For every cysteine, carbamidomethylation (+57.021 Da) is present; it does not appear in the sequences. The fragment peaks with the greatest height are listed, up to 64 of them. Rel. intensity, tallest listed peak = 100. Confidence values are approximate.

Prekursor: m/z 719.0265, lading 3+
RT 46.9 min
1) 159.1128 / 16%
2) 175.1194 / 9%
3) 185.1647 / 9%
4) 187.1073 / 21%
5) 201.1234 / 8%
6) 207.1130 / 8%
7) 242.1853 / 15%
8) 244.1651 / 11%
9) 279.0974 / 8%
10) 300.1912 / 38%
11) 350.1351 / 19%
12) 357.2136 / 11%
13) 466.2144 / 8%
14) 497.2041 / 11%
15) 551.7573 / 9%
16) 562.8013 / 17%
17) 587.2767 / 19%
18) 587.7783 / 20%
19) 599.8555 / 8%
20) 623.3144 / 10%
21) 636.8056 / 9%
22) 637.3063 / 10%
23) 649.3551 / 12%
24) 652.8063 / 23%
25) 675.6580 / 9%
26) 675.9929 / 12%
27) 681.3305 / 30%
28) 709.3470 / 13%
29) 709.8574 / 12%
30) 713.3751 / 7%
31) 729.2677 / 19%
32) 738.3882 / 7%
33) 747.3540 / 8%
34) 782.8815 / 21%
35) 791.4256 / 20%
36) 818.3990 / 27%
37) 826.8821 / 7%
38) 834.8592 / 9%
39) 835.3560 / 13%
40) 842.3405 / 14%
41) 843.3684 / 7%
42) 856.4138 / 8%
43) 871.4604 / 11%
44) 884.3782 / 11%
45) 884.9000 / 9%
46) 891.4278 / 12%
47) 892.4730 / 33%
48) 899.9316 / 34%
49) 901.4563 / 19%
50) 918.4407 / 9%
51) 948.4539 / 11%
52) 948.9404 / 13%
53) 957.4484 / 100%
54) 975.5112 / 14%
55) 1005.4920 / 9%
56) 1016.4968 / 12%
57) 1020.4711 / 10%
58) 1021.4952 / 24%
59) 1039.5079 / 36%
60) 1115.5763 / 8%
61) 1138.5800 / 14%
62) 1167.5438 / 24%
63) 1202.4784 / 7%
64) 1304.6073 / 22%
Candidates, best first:
1. IKDYAFIHFEERECAVK 99%
Precursor error: +0.4 ppm | Intensity explained: 47% | Precursor neutral mass: 2154.058 Da
Annotation: 957.4484 y15++, 300.1912 y3-NH3, 899.9316 y14++, 681.3305 y16+++, 818.3990 y13++, 1167.5438 y9, 1021.4952 y16++, 652.8063 y10++, 1304.6073 y10, 782.8815 y12++, 350.1351 internal DYA, 159.1128 y3++, 242.1853 b2, 948.9404 y15-NH3++, 709.3470 y11++, 891.4278 y7, 497.2041 internal DYAF, 357.2136 b3, 1020.4711 y8, 279.0974 internal DY, 738.3882 b6
Likely also present: SVLVM(ox)TAATSLNSK (2+, m/z 719.38): 187.1073 b2, 649.3551 y6, 791.4256 y8, 892.4730 y9, 1039.5079 y10, 1138.5800 y11

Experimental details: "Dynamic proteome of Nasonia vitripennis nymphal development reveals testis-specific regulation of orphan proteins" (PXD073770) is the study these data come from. The sample comes from Nasonia vitripennis. The protease here was trypsin. Acquisition instrument: Q Exactive HF.